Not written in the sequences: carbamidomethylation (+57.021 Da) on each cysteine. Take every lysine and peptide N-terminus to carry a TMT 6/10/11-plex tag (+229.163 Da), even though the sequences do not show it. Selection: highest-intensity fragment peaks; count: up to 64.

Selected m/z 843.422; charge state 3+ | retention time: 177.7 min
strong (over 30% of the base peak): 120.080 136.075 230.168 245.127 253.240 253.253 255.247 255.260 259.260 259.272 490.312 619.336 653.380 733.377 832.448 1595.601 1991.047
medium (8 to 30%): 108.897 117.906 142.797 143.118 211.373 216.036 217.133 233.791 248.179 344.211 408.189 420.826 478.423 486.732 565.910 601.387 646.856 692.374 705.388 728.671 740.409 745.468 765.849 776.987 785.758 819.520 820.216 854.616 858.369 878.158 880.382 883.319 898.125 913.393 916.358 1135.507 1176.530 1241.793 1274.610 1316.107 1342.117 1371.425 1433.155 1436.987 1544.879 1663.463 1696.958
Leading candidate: NFQNVPFYIFCESYGGK (confidence 90%)
Modifications: only the fixed ones
Molecular formula: C113[13C]8H172N24[15N]2O31S
Calculated mass: 2527.2612 Da
Share of listed intensity explained: 31%
Bonds covered: 7 of 16
Measured neutral mass: 2527.244 Da
Order taken from the database: F2-Q3, P6-E12, G15-K17
Peaks accounted for: 120.08 (imm F), 136.08 (imm Y), 230.17 (whole tag), 344.21 (b1), 408.19 (internal-PFY), 490.31 (y3), 619.34 (b3), 653.38 (y4), 705.39 (a4), 733.38 (b4), 740.41 (y5), 832.45 (b5)

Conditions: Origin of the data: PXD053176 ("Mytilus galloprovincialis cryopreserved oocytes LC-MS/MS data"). Biological source: Mytilus galloprovincialis. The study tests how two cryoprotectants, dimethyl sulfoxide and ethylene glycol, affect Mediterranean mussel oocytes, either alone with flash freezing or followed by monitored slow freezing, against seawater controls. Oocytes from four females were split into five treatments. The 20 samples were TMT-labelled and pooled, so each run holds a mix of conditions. The peptides come from proteins digested with trypsin. The measurements were made on LTQ Orbitrap Elite.